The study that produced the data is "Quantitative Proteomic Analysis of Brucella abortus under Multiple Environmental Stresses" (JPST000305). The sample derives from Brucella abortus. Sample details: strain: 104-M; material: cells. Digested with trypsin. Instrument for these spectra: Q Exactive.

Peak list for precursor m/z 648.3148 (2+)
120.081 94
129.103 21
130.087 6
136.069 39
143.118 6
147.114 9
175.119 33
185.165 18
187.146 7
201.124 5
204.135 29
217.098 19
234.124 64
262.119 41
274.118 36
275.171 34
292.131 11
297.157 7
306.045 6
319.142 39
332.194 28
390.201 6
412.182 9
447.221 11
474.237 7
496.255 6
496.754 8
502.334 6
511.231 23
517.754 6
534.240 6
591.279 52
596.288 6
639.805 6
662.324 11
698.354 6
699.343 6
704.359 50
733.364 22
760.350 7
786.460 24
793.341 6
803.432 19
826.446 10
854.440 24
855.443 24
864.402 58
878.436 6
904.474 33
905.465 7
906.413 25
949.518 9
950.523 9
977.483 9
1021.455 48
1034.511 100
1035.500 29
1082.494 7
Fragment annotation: -
Suggested sequence: unassigned